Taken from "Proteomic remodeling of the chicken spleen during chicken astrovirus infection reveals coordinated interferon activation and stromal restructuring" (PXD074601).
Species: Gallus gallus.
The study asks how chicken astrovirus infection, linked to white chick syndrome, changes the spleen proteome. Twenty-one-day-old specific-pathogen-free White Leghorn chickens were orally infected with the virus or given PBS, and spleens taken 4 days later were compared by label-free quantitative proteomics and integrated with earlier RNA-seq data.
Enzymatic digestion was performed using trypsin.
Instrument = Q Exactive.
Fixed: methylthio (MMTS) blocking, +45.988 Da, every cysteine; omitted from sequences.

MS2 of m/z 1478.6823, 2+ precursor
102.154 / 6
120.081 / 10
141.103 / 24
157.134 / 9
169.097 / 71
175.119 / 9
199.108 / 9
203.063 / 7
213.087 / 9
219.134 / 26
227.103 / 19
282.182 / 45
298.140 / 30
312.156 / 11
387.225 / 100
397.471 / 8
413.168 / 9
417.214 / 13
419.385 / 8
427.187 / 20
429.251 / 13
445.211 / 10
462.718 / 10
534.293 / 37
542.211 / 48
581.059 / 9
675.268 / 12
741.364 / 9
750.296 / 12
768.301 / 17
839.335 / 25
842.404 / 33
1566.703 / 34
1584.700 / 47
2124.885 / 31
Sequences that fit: {"EFDVIHTPNQSSASAPDVDDPEAFPALS": "60%", "other": "40%"}
Neutral mass: 2955.350 Da
Peak assignments: 387.225: y(4), 542.211: internal-PDVDD, 282.182: internal-PAL, 534.293: y(5), 842.404: b(7), 298.140: internal-PEA, 219.134: y(2), 429.251: internal-FPAL, 312.156: internal-PDV, 445.211: internal-PEAF, 120.081: Imm-F, 741.364: b(6), 413.168: internal-DPEA